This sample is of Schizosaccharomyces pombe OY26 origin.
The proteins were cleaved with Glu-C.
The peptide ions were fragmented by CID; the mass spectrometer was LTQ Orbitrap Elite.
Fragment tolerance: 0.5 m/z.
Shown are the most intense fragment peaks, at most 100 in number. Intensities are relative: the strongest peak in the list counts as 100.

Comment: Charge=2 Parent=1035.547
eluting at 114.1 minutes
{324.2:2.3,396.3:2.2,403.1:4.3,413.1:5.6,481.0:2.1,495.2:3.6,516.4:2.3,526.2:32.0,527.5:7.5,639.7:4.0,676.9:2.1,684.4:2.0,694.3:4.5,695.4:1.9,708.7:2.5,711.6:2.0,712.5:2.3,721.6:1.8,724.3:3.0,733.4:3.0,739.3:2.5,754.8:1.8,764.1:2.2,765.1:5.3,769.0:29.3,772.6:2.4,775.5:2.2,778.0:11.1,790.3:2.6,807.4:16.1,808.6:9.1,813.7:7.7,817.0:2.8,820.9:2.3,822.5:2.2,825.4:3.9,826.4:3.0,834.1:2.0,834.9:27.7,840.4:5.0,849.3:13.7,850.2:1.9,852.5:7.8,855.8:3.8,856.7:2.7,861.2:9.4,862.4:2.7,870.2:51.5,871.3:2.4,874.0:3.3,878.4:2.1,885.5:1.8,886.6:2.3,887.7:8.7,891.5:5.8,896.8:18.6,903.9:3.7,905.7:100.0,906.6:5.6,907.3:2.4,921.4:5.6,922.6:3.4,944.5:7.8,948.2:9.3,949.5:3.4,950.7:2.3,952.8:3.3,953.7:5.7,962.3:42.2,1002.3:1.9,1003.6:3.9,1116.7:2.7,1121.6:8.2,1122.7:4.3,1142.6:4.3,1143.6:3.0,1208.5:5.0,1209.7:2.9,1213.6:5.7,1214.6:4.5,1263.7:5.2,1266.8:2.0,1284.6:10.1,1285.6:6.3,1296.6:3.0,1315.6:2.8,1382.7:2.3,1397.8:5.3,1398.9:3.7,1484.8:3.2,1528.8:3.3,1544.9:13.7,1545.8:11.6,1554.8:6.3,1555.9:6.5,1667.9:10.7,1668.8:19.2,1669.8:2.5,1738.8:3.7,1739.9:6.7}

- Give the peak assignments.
    403.1 y4
  516.4 y5
  775.5 y8
  949.5 y10
  1263.7 y13
  1544.9 y16
  526.2 b5
  694.3 b7
  807.4 b8
  1121.6 b11
  1382.7 b14
  1554.8 b16
  778.0 b16^2+
  1667.9 b17
  834.9 b17^2+
  1738.8 b18
  870.2 b18^2+
  905.7 b19^2+
  962.3 b20^2+
  324.2 b3-H2O
  1003.6 b10-NH3
  769.0 b16-H2O^2+
  695.4 b7 M+1
  950.7 y10 M+1
  1122.7 b11 M+1
  1545.8 y16 M+1
  1555.9 b16 M+1

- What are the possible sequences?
  HGFAIPAINVTSSSTAIAALE - almost certain, 99%

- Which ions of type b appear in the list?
  b5, b7, b8, b11, b14, b16, b17, b18, b19 and b20.

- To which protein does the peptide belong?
  Fructose-bisphosphate aldolase (fba1, P36580), residues 27 to 47.